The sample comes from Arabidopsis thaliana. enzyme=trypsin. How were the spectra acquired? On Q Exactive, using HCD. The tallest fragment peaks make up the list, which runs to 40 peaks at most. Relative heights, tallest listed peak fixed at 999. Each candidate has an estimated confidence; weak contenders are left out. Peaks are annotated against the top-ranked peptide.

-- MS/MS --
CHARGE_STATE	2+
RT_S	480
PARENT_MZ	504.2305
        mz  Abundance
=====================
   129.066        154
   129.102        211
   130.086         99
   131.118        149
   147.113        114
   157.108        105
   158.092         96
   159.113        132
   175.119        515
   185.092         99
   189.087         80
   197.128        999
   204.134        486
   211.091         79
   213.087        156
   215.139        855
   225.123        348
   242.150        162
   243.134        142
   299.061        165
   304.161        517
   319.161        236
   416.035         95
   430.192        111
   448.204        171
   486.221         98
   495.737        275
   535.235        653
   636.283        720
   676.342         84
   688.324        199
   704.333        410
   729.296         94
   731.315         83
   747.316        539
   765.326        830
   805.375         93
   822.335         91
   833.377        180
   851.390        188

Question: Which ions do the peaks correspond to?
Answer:
147.113 → y1
204.134 → y2
319.161 → y3
448.204 → y4
535.235 → y5
636.283 → y6
765.326 → y7
243.134 → b2
129.102 → y1-18
130.086 → y1-17
430.192 → y4-18
747.316 → y7-18
225.123 → b2-18
215.139 → a2
189.087 → internal TS

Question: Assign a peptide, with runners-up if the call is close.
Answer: EIETSEDGK 99%

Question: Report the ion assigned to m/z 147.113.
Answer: That's y1 at m/z 147.113, in other words the last residue (K), charge 1+.